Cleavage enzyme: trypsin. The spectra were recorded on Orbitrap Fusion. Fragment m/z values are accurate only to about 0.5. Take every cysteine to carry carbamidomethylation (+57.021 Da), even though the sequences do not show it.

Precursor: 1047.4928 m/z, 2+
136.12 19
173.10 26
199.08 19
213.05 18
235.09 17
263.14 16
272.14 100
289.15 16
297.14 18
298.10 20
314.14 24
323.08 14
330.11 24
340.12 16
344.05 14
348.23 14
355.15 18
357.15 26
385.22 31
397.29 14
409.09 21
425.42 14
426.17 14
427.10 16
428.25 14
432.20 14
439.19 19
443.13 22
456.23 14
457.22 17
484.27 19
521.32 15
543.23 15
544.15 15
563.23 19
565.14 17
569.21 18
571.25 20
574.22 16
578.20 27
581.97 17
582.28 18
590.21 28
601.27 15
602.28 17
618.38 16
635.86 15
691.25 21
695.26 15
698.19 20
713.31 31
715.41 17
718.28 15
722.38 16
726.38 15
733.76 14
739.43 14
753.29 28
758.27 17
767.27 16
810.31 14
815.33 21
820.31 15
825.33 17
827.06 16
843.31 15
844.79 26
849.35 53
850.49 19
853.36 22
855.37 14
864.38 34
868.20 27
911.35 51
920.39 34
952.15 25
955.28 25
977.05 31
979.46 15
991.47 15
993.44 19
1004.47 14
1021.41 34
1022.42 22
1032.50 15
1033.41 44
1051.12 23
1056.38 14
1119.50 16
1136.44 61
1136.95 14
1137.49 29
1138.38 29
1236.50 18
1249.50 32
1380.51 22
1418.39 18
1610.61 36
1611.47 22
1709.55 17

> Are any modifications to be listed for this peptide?
No modifications to list.

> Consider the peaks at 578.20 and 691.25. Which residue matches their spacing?
The peaks are 113.05 apart, matching leucine or isoleucine (L/I) with residue mass 113.08.

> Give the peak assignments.
y3 +GGR (289.15), y5 +CE (578.20), y6 +I (691.25), y8 +GT (849.35), y9 +A (920.39), y10 +T (1021.41), y11 +D (1136.44), y12 +I (1249.50), y13 +M (1380.51), y15 +DD (1610.61), y16++ +V (855.37), b2 +TA (173.10), b3 +V (272.14), b4 +L (385.22), b5 +V (484.27), a4 (357.15), a5 (456.23), a6 (571.25), y8 isotope (850.49), y10 isotope (1022.42), y15 isotope (1611.47)

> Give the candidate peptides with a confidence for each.
TAVLVDDMIDTAGTICEGGR
Reliability: 0.99

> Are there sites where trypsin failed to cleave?
None.

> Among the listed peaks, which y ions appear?
y3, y5, y6, y8, y9, y10, y11, y12, y13, y15 and y16.